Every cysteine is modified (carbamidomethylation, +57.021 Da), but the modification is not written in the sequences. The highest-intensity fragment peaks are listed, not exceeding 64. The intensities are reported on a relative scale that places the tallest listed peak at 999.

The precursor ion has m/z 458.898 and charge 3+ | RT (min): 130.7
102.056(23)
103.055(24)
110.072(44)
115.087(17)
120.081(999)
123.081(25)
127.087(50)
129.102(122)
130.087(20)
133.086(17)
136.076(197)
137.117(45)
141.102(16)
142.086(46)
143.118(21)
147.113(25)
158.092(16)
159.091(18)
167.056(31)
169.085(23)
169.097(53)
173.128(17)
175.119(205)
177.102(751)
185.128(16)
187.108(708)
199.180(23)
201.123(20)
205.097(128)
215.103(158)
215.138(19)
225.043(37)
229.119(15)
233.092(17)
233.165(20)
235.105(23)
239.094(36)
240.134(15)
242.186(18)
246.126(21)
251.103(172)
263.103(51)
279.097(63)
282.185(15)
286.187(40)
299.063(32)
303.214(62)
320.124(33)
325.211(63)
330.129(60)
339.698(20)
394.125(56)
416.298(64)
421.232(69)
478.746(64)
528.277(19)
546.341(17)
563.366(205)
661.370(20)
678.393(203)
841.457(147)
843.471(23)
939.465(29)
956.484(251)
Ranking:
* GFDVDYDFLKR	0.99
Modified residues: none
Explained intensity: 83%
Protein: Inter-alpha-trypsin inhibitor heavy chain H2 (ITIH2, P19823)
Position in protein: 454-464
Observed mass: 1373.672 Da
Residues the ladder does not order: G1-F2
Peaks accounted for: 120.081 = immonium F, 136.076 = immonium Y, 158.092 = y1-NH3, 175.119 = y1, 177.102 = a2, 187.108 = internal DV-CO, 205.097 = b2, 215.103 = internal DV, 242.186 = internal LK, 251.103 = internal DY-CO, 263.103 = internal FD, 279.097 = internal DY, 282.185 = y4²⁺, 286.187 = y2-NH3, 303.214 = y2, 320.124 = b3, 330.129 = internal DVD, 339.698 = y5²⁺, 394.125 = internal DYD, 416.298 = y3, 421.232 = y6²⁺, 478.746 = y7²⁺, 528.277 = y8²⁺, 546.341 = y4-NH3, 563.366 = y4, 661.370 = y5-NH3, 678.393 = y5, 841.457 = y6, 939.465 = y7-NH3, 956.484 = y7

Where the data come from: This one is from Homo sapiens. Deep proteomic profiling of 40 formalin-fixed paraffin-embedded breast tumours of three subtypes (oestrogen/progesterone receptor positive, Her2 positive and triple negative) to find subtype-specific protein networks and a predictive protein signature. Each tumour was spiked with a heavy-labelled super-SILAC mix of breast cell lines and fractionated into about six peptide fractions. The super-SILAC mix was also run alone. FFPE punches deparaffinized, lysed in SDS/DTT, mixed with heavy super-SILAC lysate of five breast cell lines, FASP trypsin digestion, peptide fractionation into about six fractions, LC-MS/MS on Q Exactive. Sample details: material: breast tumour tissue (FFPE) spiked with super-SILAC mix. Note that fragmentation was by HCD.